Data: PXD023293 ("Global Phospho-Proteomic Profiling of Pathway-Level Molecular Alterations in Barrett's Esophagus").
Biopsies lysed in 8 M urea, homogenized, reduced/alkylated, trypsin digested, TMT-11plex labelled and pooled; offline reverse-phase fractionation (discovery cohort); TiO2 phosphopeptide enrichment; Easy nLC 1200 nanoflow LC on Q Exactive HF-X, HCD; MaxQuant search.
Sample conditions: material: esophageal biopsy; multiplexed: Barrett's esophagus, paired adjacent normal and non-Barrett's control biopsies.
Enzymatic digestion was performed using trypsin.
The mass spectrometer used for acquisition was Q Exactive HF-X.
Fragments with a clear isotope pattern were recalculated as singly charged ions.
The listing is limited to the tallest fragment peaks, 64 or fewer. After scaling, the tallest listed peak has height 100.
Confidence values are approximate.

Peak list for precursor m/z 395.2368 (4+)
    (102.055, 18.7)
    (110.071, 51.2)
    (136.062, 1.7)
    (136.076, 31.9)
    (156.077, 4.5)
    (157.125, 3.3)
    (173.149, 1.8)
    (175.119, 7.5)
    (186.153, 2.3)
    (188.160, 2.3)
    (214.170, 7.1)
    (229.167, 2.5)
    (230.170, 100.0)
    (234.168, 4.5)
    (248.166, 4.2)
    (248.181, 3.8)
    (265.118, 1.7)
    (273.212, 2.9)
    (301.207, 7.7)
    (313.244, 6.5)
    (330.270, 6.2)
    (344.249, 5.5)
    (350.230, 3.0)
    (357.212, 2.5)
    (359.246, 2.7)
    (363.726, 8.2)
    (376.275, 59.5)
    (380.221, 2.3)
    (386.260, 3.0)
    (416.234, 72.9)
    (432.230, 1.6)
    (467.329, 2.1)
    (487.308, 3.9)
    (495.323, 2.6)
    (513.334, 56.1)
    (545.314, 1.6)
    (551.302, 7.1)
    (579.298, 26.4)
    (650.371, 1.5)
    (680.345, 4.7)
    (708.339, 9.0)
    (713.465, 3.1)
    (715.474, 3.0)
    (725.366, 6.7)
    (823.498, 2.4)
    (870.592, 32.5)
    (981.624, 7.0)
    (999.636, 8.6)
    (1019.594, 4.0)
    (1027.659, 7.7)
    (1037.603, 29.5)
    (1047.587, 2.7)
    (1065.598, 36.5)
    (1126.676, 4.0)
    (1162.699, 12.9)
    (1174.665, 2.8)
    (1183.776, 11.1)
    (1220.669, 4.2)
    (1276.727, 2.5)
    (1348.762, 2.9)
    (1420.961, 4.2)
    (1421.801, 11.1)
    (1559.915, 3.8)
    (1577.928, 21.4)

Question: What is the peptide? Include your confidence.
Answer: (+229.16)-ADYEK(+229.16)HK(+229.16)
Assignment confidence: confident, 99%

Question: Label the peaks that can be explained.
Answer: 230.170 [whole tag]; 416.234 [b2]; 376.275 [y1]; 513.334 [y2]; 110.071 [imm(H)]; 1065.598 [b5]; 870.592 [y3]; 136.076 [imm(Y)]; 1037.603 [a5]; 579.298 [b3]; 1577.928 [precursor]; 102.055 [imm(E)]; 1162.699 [y5]; 708.339 [b4]; 999.636 [y4]; 301.207 [b1]; 551.302 [a3]; 981.624 [y4-H2O]; 680.345 [a4]; 487.308 [internal-EK(+229.16)]; 273.212 [a1]; 359.246 [y1-NH3]; 1047.587 [b5-H2O]; 495.323 [y2-H2O]; 650.371 [internal-YEK(+229.16)]